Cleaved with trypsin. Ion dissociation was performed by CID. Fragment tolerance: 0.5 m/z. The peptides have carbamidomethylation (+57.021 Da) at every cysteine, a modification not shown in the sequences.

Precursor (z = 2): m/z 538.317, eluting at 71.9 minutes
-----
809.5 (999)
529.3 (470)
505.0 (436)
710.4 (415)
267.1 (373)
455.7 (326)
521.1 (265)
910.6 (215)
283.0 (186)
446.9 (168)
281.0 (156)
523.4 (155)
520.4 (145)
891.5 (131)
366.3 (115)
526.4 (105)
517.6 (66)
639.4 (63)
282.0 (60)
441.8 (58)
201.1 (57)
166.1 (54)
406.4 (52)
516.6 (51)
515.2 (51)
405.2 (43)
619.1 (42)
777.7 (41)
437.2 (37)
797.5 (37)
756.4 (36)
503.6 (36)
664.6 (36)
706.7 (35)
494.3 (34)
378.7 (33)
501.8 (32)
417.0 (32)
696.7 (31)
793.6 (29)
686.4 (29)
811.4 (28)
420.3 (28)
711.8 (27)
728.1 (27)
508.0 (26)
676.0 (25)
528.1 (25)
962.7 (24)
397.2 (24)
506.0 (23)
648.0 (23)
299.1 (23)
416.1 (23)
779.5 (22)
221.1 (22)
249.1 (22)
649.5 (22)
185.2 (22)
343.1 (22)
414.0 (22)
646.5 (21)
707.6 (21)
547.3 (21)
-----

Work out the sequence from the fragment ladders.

Precursor m/z 538.317 at 2+ works out to 1074.619 Da neutral mass.

y series, read from the C-terminus, beginning at water plus a proton (19.018):
y1 166.1: +147.1 = F
y2 267.1: +101.0 = T
y3 366.3: +99.2 = V
y4 437.2: +70.9 = A
y ion 891.5: +454.3 = a stretch of undetermined residues
Difference between MH+ and the last y ion: 184.1 = tentatively A + L/I, or P + S, order unknown

Reading the b ions from the N-terminus, with a proton (1.007) as the start:
b2 185.2: +184.2 = tentatively A + L/I, or P + S, order unknown
b3 299.1: +113.9 = N
b5 526.4: +227.3 = tentatively A + R, or K/Q + V, or L/I + N, order unknown
b6 639.4: +113.0 = L/I
b7 710.4: +71.0 = A
b8 809.5: +99.1 = V
b9 910.6: +101.1 = T
End of the b ladder to MH+ - H2O: 147.0 = F

From these steps alone: <184.2>N<227.3>LAVTF. L is written for L/I.

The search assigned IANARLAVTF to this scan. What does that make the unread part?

184.2: IA, 184.121 by calculation
227.3: AR, 227.138 by calculation
The whole peptide comes to 1074.619 Da, against 1074.619 measured.

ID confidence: almost certain, 99%
Fragment annotation:
166.1 → y_1
267.1 → y_2
366.3 → y_3
437.2 → y_4
891.5 → y_8
185.2 → b_2
299.1 → b_3
526.4 → b_5
639.4 → b_6
710.4 → b_7
809.5 → b_8
910.6 → b_9
455.7 → b_9^2
529.3 → precursor-H2O^2